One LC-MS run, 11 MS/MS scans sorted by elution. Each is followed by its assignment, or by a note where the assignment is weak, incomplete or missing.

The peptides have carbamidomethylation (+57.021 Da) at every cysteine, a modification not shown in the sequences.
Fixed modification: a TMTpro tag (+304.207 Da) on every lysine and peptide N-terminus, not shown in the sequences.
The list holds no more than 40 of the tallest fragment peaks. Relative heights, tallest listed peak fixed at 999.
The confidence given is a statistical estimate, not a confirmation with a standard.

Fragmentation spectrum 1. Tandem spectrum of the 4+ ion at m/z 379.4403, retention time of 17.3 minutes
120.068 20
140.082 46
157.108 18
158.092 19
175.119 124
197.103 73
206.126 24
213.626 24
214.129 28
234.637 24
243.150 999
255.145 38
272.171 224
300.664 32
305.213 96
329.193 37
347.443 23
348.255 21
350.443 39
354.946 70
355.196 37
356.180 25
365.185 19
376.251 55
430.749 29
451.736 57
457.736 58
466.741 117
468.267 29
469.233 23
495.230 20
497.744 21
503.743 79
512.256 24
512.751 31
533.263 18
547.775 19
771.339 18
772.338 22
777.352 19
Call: AS(ph)SREDGRPR
Confidence in the match: 0.50
Lower-ranked matches: ASS(ph)REDGRPR (0.50)
The site of the modification is ambiguous.
Marked peaks for the leading candidate:
120.068 20 ?
140.082 46 ?
157.108 18 y1-H2O
158.092 19 y1-NH3
175.119 124 y1
197.103 73 ?
206.126 24 y3-NH3 2+
213.626 24 ?
214.129 28 int(GR)
234.637 24 y4-NH3 2+
243.150 999 y4 2+
255.145 38 y2-NH3
272.171 224 y2
300.664 32 y5 2+
305.213 96 intact tag
329.193 37 ?
347.443 23 ?
348.255 21 a1
350.443 39 ?
354.946 70 precursor-H3PO4 4+
355.196 37 precursor-H3PO4 4+ isotope
356.180 25 y6-H2O 2+
365.185 19 y6 2+
376.251 55 b1
430.749 29 ?
451.736 57 ?
457.736 58 ?
466.741 117 b6-H3PO4 2+
468.267 29 y4-NH3
469.233 23 ?
495.230 20 ?
497.744 21 ?
503.743 79 ?
512.256 24 ?
512.751 31 ?
533.263 18 ?
547.775 19 ?
771.339 18 ?
772.338 22 ?
777.352 19 ?

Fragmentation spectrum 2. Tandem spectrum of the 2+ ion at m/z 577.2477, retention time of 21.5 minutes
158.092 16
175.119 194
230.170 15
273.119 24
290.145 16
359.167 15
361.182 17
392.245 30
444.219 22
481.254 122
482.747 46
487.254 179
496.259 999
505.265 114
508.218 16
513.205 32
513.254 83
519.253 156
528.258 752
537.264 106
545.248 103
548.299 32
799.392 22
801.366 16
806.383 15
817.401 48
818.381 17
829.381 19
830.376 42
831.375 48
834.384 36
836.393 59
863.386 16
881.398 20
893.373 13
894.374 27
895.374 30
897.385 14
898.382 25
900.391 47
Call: SS(ph)SM(ox)ADR
Confidence in the match: 0.50
Lower-ranked matches: SSS(ph)M(ox)ADR (0.45)
The site of the modification is ambiguous.
Marked peaks for the leading candidate:
158.092 16 y1-NH3
175.119 194 y1
230.170 15 ?
273.119 24 y2-NH3
290.145 16 y2
359.167 15 ?
361.182 17 y3
392.245 30 b1
444.219 22 y4-CH4SO
481.254 122 ?
482.747 46 ?
487.254 179 ?
496.259 999 ?
505.265 114 ?
508.218 16 y4
513.205 32 ?
513.254 83 ?
519.253 156 ?
528.258 752 precursor-H3PO4 2+
537.264 106 ?
545.248 103 precursor-CH4SO 2+
548.299 32 b3-H3PO4
799.392 22 ?
801.366 16 ?
806.383 15 ?
817.401 48 ?
818.381 17 ?
829.381 19 ?
830.376 42 ?
831.375 48 ?
834.384 36 ?
836.393 59 ?
863.386 16 ?
881.398 20 b6-H3PO4
893.373 13 ?
894.374 27 ?
895.374 30 ?
897.385 14 ?
898.382 25 ?
900.391 47 ?

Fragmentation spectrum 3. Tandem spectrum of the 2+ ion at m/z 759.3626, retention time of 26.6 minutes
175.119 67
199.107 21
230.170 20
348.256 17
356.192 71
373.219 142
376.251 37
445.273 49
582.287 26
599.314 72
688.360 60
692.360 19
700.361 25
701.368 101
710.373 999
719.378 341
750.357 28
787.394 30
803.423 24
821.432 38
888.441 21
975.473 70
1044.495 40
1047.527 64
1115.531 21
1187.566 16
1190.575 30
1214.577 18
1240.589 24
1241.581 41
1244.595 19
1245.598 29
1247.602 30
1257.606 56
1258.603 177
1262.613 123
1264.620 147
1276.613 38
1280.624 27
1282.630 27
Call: AS(ph)STSTPEPTR
Confidence in the match: 0.99
Lower-ranked matches: nothing close
Marked peaks:
175.119 67 y1
199.107 21 int(TP)
230.170 20 ?
348.256 17 a1
356.192 71 y3-NH3
373.219 142 y3
376.251 37 b1
445.273 49 b2-H3PO4
582.287 26 y5-NH3
599.314 72 y5
688.360 60 ?
692.360 19 ?
700.361 25 y6
701.368 101 ?
710.373 999 precursor-H3PO4 2+
719.378 341 ?
750.357 28 precursor-H2O 2+
787.394 30 y7
803.423 24 ?
821.432 38 b6-H3PO4
888.441 21 y8
975.473 70 y9
1044.495 40 y10-H3PO4
1047.527 64 b8-H3PO4
1115.531 21 ?
1187.566 16 ?
1190.575 30 ?
1214.577 18 ?
1240.589 24 ?
1241.581 41 ?
1244.595 19 ?
1245.598 29 ?
1247.602 30 ?
1257.606 56 ?
1258.603 177 ?
1262.613 123 ?
1264.620 147 ?
1276.613 38 ?
1280.624 27 ?
1282.630 27 ?

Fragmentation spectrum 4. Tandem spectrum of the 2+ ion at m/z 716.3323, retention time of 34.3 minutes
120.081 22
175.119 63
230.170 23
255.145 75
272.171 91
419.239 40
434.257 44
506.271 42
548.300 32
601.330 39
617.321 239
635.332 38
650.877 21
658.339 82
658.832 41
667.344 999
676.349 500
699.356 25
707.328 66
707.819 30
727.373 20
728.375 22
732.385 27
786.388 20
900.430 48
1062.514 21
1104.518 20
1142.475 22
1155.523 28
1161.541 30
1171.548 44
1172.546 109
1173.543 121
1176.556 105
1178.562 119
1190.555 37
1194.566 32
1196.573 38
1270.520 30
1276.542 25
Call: ENSPNS(ph)FPR
Confidence in the match: 0.70
Lower-ranked matches: ENS(ph)PNSFPR (0.30)
The site of the modification is ambiguous.
Marked peaks for the leading candidate:
120.081 22 immonium F
175.119 63 y1
230.170 23 ?
255.145 75 y2-NH3
272.171 91 y2
419.239 40 y3
434.257 44 b1
506.271 42 ?
548.300 32 b2
601.330 39 ?
617.321 239 b3-H2O
635.332 38 b3
650.877 21 ?
658.339 82 ?
658.832 41 ?
667.344 999 precursor-H3PO4 2+
676.349 500 ?
699.356 25 y6-H3PO4
707.328 66 precursor-H2O 2+
707.819 30 precursor-NH3 2+
727.373 20 ?
728.375 22 ?
732.385 27 b4
786.388 20 y7-H3PO4
900.430 48 y8-H3PO4
1062.514 21 b7-H3PO4
1104.518 20 ?
1142.475 22 b7-H2O
1155.523 28 ?
1161.541 30 ?
1171.548 44 ?
1172.546 109 ?
1173.543 121 ?
1176.556 105 ?
1178.562 119 ?
1190.555 37 ?
1194.566 32 ?
1196.573 38 ?
1270.520 30 ?
1276.542 25 ?

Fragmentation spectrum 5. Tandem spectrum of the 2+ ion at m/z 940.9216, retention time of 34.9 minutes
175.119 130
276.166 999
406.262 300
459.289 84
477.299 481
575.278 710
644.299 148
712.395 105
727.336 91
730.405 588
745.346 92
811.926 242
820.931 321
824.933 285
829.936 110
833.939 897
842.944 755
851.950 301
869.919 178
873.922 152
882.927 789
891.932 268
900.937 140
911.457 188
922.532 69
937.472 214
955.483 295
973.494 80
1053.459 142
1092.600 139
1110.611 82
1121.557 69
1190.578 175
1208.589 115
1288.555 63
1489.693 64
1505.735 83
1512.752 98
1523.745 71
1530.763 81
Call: TAPSS(ph)PLTS(ph)PSDTR
Confidence in the match: 0.85
Lower-ranked matches: TAPS(ph)SPLTS(ph)PSDTR (0.10)
The site of the modification is ambiguous.
Marked peaks for the leading candidate:
175.119 130 y1
276.166 999 y2
406.262 300 b1
459.289 84 b2-H2O
477.299 481 b2
575.278 710 y5
644.299 148 y6-H3PO4
712.395 105 ?
727.336 91 ?
730.405 588 b5-H3PO4
745.346 92 y7-H3PO4
811.926 242 ?
820.931 321 ?
824.933 285 ?
829.936 110 ?
833.939 897 ?
842.944 755 ?
851.950 301 ?
869.919 178 ?
873.922 152 ?
882.927 789 ?
891.932 268 precursor-H3PO4 2+
900.937 140 ?
911.457 188 ?
922.532 69 ?
937.472 214 ?
955.483 295 y9-H3PO4
973.494 80 ?
1053.459 142 y9
1092.600 139 ?
1110.611 82 ?
1121.557 69 b8-H2O
1190.578 175 ?
1208.589 115 b9-H3PO4
1288.555 63 b9-H2O
1489.693 64 ?
1505.735 83 ?
1512.752 98 ?
1523.745 71 ?
1530.763 81 ?

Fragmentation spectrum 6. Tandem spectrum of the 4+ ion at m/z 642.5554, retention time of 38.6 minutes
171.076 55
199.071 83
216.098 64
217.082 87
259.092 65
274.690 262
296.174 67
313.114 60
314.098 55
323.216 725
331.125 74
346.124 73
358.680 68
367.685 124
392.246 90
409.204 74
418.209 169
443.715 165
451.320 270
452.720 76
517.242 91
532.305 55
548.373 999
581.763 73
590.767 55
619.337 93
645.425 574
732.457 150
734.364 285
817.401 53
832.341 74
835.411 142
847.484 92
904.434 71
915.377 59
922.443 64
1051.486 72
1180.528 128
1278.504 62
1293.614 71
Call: SAS(ph)SDTSEELNSQDSPPK
Confidence in the match: 0.80
Lower-ranked matches: SASS(ph)DTSEELNSQDSPPK (0.15)
The site of the modification is ambiguous.
Marked peaks for the leading candidate:
171.076 55 ?
199.071 83 int(DT-H2O)
216.098 64 int(SQ)
217.082 87 int(DT)
259.092 65 int(EE)
274.690 262 y2 2+
296.174 67 ?
313.114 60 int(SQD-H2O)
314.098 55 ?
323.216 725 y3 2+
331.125 74 int(SQD)
346.124 73 int(SEE)
358.680 68 ?
367.685 124 ?
392.246 90 b1
409.204 74 ?
418.209 169 ?
443.715 165 ?
451.320 270 y1
452.720 76 ?
517.242 91 ?
532.305 55 b3-H3PO4
548.373 999 y2
581.763 73 ?
590.767 55 ?
619.337 93 b4-H3PO4
645.425 574 y3
732.457 150 y4
734.364 285 b5-H3PO4
817.401 53 ?
832.341 74 b5
835.411 142 b6-H3PO4
847.484 92 y5
904.434 71 ?
915.377 59 b6-H2O
922.443 64 b7-H3PO4
1051.486 72 b8-H3PO4
1180.528 128 b9-H3PO4
1278.504 62 b9
1293.614 71 b10-H3PO4

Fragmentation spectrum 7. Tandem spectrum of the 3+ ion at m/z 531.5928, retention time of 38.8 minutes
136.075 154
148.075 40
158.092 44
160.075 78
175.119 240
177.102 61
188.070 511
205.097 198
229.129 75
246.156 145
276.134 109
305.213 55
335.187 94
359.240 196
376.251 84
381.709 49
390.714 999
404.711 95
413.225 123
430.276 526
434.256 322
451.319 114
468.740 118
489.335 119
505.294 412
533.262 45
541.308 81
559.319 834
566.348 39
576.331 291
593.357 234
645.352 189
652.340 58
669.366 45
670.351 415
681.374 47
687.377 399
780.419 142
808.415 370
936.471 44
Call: EAAS(ph)YQEALAR
Confidence in the match: 0.99
Lower-ranked matches: nothing close
Marked peaks:
136.075 154 immonium Y
148.075 40 ?
158.092 44 y1-NH3
160.075 78 ?
175.119 240 y1
177.102 61 ?
188.070 511 ?
205.097 198 ?
229.129 75 y2-NH3
246.156 145 y2
276.134 109 ?
305.213 55 intact tag
335.187 94 y6-H2O 2+
359.240 196 y3
376.251 84 ?
381.709 49 ?
390.714 999 ?
404.711 95 ?
413.225 123 ?
430.276 526 y4
434.256 322 b1
451.319 114 ?
468.740 118 ?
489.335 119 ?
505.294 412 b2
533.262 45 ?
541.308 81 y5-H2O
559.319 834 y5
566.348 39 ?
576.331 291 b3
593.357 234 ?
645.352 189 b4-H3PO4
652.340 58 ?
669.366 45 y6-H2O
670.351 415 y6-NH3
681.374 47 ?
687.377 399 y6
780.419 142 ?
808.415 370 b5-H3PO4
936.471 44 b6-H3PO4

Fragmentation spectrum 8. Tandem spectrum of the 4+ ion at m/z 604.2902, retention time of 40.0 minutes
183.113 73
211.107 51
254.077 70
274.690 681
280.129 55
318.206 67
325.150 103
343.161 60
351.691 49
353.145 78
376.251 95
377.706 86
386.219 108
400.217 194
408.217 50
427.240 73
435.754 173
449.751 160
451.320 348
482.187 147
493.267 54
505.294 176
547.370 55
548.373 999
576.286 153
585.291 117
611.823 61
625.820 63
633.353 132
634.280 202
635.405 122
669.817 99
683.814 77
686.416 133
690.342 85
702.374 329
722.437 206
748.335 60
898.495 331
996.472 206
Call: AEQS(ph)PVSS(ph)DVEVSSPK
Confidence in the match: 0.90
Lower-ranked matches: AEQS(ph)PVS(ph)SDVEVSSPK (0.05)
The site of the modification is ambiguous.
Marked peaks for the leading candidate:
183.113 73 ?
211.107 51 ?
254.077 70 ?
274.690 681 y2 2+
280.129 55 ?
318.206 67 y3 2+
325.150 103 ?
343.161 60 ?
351.691 49 ?
353.145 78 ?
376.251 95 b1
377.706 86 ?
386.219 108 ?
400.217 194 ?
408.217 50 ?
427.240 73 ?
435.754 173 ?
449.751 160 ?
451.320 348 y1
482.187 147 ?
493.267 54 ?
505.294 176 b2
547.370 55 ?
548.373 999 y2
576.286 153 ?
585.291 117 ?
611.823 61 ?
625.820 63 ?
633.353 132 b3
634.280 202 ?
635.405 122 y3
669.817 99 ?
683.814 77 ?
686.416 133 ?
690.342 85 ?
702.374 329 b4-H3PO4
722.437 206 y4
748.335 60 ?
898.495 331 b6-H3PO4
996.472 206 b6

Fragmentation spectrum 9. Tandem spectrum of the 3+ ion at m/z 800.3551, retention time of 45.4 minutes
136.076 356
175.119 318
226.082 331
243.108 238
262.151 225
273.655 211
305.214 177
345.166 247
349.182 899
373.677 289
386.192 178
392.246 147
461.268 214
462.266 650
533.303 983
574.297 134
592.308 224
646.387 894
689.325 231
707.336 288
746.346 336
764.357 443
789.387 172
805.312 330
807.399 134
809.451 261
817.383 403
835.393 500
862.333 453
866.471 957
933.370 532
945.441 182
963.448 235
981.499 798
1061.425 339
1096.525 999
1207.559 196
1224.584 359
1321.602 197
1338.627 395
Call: SS(ph)MDGAQNQDDGYLALSSR
Confidence in the match: 0.95
Lower-ranked matches: nothing close
Marked peaks:
136.076 356 immonium Y
175.119 318 y1
226.082 331 ?
243.108 238 int(QN)
262.151 225 y2
273.655 211 ?
305.214 177 intact tag
345.166 247 ?
349.182 899 y3
373.677 289 ?
386.192 178 ?
392.246 147 b1
461.268 214 b2-H3PO4
462.266 650 y4
533.303 983 y5
574.297 134 ?
592.308 224 b3-H3PO4
646.387 894 y6
689.325 231 ?
707.336 288 b4-H3PO4
746.346 336 ?
764.357 443 b5-H3PO4
789.387 172 ?
805.312 330 b4
807.399 134 ?
809.451 261 y7
817.383 403 ?
835.393 500 b6-H3PO4
862.333 453 b5
866.471 957 y8
933.370 532 b6
945.441 182 ?
963.448 235 b7-H3PO4
981.499 798 y9
1061.425 339 b7
1096.525 999 y10
1207.559 196 y11-NH3
1224.584 359 y11
1321.602 197 y12-NH3
1338.627 395 y12

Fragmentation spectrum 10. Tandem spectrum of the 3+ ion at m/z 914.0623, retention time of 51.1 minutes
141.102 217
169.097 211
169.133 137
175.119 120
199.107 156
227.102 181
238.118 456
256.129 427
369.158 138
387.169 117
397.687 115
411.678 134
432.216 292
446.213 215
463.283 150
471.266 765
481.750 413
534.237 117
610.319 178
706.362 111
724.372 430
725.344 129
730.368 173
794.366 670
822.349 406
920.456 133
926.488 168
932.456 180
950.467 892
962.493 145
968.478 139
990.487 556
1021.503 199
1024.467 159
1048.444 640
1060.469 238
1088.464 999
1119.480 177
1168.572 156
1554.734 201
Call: SAM(ox)DS(ph)PVPASMFAPEPSS(ph)PGAAR
Confidence in the match: 0.85
Lower-ranked matches: SAM(ox)DS(ph)PVPASMFAPEPS(ph)SPGAAR (0.10)
The site of the modification is ambiguous.
Marked peaks for the leading candidate:
141.102 217 int(PA-CO)
169.097 211 int(PA)
169.133 137 ?
175.119 120 y1
199.107 156 int(PE-CO)
227.102 181 int(PE)
238.118 456 int(PAS-H2O)
256.129 427 int(PAS)
369.158 138 ?
387.169 117 int(PASM)
397.687 115 ?
411.678 134 y8 2+
432.216 292 ?
446.213 215 ?
463.283 150 b2
471.266 765 y5
481.750 413 ?
534.237 117 int(PASMF)
610.319 178 b3
706.362 111 ?
724.372 430 y8-H3PO4
725.344 129 b4
730.368 173 ?
794.366 670 b5-H3PO4
822.349 406 y8
920.456 133 ?
926.488 168 ?
932.456 180 ?
950.467 892 y10-H3PO4
962.493 145 ?
968.478 139 ?
990.487 556 b7-H3PO4
1021.503 199 y11-H3PO4
1024.467 159 b7-CH4SO
1048.444 640 y10
1060.469 238 a7
1088.464 999 b7
1119.480 177 y11
1168.572 156 y12-H3PO4
1554.734 201 y16-H3PO4

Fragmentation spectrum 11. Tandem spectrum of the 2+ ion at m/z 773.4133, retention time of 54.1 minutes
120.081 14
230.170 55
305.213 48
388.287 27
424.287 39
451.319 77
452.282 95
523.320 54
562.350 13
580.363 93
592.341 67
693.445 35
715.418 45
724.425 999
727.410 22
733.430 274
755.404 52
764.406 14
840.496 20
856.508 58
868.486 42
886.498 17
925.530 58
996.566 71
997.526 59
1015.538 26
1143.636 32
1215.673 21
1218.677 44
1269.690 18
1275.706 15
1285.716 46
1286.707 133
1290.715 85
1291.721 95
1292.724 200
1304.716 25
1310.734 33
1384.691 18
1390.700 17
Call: FAS(ph)YIEK
Confidence in the match: 0.99
Lower-ranked matches: nothing close
Marked peaks:
120.081 14 immonium F
230.170 55 ?
305.213 48 intact tag
388.287 27 ?
424.287 39 a1
451.319 77 y1
452.282 95 b1
523.320 54 b2
562.350 13 y2-H2O
580.363 93 y2
592.341 67 b3-H3PO4
693.445 35 y3
715.418 45 ?
724.425 999 precursor-H3PO4 2+
727.410 22 ?
733.430 274 ?
755.404 52 b4-H3PO4
764.406 14 precursor-H2O 2+
840.496 20 ?
856.508 58 y4
868.486 42 b5-H3PO4
886.498 17 ?
925.530 58 y5-H3PO4
996.566 71 y6-H3PO4
997.526 59 b6-H3PO4
1015.538 26 ?
1143.636 32 ?
1215.673 21 ?
1218.677 44 ?
1269.690 18 ?
1275.706 15 ?
1285.716 46 ?
1286.707 133 ?
1290.715 85 ?
1291.721 95 ?
1292.724 200 ?
1304.716 25 ?
1310.734 33 ?
1384.691 18 ?
1390.700 17 ?

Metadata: Organism: Homo sapiens. Sample conditions: run type: fraction series; extract: Fe-NTA phosphopeptide enrichment; fraction: 7. The protease used was trypsin. Fragmentation was carried out by HCD, with Orbitrap Ascend as the instrument.